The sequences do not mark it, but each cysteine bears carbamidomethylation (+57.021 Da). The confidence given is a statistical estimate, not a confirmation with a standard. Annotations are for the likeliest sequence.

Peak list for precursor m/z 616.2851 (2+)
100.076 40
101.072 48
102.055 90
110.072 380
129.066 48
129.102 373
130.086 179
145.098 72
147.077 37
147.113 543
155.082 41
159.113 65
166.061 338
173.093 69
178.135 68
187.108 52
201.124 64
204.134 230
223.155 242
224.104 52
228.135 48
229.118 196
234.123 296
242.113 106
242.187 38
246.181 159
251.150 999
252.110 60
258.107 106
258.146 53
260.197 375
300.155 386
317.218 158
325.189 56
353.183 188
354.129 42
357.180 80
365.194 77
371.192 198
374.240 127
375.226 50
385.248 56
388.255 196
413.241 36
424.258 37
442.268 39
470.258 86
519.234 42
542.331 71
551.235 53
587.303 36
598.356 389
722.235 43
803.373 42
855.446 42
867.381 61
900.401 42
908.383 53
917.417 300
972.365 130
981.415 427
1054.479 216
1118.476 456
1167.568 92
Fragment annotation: 251.150 [b2] | 147.113 [y1] | 1118.476 [y9] | 981.415 [y8] | 110.072 [imm(H)] | 260.197 [y2] | 129.102 [y1-18] | 917.417 [y8-64] | 223.155 [a2] | 1054.479 [y9-64] | 229.118 [internal DI] | 130.086 [y1-17] | 972.365 [b8] | 102.055 [imm(E)] | 365.194 [b3] | 201.124 [internal DI-28] | 867.381 [y7] | 252.110 [internal HN] | 551.235 [y9-17^2] | 375.226 [y3] | 803.373 [y7-64] | 242.187 [y2-18] | 587.303 [y5-64]
Peptide: LHNTDM[+15.9949]EDIK 99%
Modifications: oxidation on M6; Monoisotopic mass: 1230.5551 Da; Matched intensity: 55%

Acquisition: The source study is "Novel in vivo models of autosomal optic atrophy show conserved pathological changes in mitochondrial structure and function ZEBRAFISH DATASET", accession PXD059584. In terms of species, the sample is from Danio rerio. Sample conditions: material: larval heads. For digestion, trypsin was used. The measurements were made on Q Exactive. Where isotope peaks gave a fragment's charge, it was converted to its singly charged m/z.